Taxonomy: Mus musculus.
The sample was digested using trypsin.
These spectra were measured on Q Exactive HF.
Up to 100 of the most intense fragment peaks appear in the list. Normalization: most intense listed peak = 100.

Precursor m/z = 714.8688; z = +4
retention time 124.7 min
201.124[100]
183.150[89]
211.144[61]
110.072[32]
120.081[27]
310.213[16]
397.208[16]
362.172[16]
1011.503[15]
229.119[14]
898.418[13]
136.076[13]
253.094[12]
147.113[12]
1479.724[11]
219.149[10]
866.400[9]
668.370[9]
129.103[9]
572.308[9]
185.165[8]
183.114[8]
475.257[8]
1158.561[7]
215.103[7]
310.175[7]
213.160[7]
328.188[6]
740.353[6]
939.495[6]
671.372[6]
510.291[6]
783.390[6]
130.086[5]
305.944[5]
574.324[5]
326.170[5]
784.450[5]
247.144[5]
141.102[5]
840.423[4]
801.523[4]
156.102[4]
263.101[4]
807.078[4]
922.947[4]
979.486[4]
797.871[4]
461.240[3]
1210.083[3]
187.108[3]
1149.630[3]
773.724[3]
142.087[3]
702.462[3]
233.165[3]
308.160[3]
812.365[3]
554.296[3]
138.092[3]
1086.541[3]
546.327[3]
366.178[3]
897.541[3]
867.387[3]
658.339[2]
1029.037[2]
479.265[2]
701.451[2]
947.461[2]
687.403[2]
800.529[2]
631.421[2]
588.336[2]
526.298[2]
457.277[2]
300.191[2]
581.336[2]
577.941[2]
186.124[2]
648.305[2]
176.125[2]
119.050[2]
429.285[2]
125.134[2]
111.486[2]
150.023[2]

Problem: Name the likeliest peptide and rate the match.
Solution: DLPIVFDVLIHDPSHFLN[Deamidated]DSAISYK (99%)

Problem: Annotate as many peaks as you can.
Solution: [(147.11, "y1 +K"), (310.18, "y2 +Y"), (397.21, "y3 +S"), (510.29, "y4 +I"), (581.34, "y5 +A"), (668.37, "y6 +S"), (783.39, "y7 +D"), (898.42, "y8 +N[Deamidated]"), (1011.50, "y9 +L"), (1158.56, "y10 +F"), (648.31, "y11^2 +H"), (1479.72, "y13 +PS"), (740.35, "y13^2"), (797.87, "y14^2 +D"), (866.40, "y15^2 +H"), (577.94, "y15^3"), (922.95, "y16^2 +I"), (979.49, "y17^2 +L"), (1029.04, "y18^2 +V"), (1086.54, "y19^2 +D"), (773.72, "y20^3 +F"), (229.12, "b2 +DL"), (326.17, "b3 +P"), (129.10, "y1-18"), (130.09, "y1-17"), (308.16, "b3-18"), (201.12, "a2"), (183.15, "LP-28 internal"), (185.17, "IV-28 internal"), (187.11, "DV-28 internal"), (211.14, "LP internal"), (213.16, "IV internal"), (215.10, "DV internal"), (219.15, "VF-28 internal"), (247.14, "VF internal"), (253.09, "HD internal"), (263.10, "FD internal"), (310.21, "PIV internal"), (328.19, "DVL internal"), (362.17, "VFD internal"), (366.18, "IHD internal"), (461.24, "VFDV internal"), (475.26, "IVFD internal"), (479.27, "LIHD internal"), (572.31, "PIVFD internal"), (110.07, "Imm-H"), (120.08, "Imm-F"), (136.08, "Imm-Y")]

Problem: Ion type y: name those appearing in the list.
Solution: y1, y2, y3, y4, y5, y6, y7, y8, y9, y10, y11, y13, y14, y15, y16, y17, y18, y19 and y20.

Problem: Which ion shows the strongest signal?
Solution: m/z 201.124, ion a2, the first 2 residues (DL), charge 1+, minus CO.

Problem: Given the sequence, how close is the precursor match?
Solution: Compared with the calculated m/z (714.8668), the error amounts to +2.8 ppm.